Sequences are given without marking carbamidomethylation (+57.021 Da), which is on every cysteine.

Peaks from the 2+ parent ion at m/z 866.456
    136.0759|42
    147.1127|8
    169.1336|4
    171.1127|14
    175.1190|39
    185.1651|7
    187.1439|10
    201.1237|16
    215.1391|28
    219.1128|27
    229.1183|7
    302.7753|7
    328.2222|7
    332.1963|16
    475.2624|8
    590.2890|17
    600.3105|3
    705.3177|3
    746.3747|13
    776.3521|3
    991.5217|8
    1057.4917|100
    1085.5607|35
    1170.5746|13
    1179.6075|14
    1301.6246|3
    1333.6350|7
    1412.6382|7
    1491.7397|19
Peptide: AFIVTDPVLADN(+0.98)GTAAR
Assignment confidence: firm, 99%
Other possibilities: -
Formula: C76H122N20O26
Theoretical neutral mass: 1730.8839 Da
Explained intensity: 31%
Bonds covered: 9 of 16
Measured neutral mass: 1730.897 Da
Residues the ladder does not order: A1-F2, T5-D6, P7-L9, G13-A16
Peak annotations:
y1	175.1190
y5	475.2624
y6	590.2890
y7	705.3177
y8	776.3521
y11	1085.5607
y13	1301.6246
b2	219.1128
b3	332.1963

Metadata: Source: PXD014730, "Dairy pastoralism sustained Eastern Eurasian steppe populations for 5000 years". Sample conditions: organism: Homo sapiens (ancient); material: dental calculus; extract: demineralized, SP3 protein extraction. Proteolytic enzyme: trypsin. Mass spectrometer used: Q Exactive.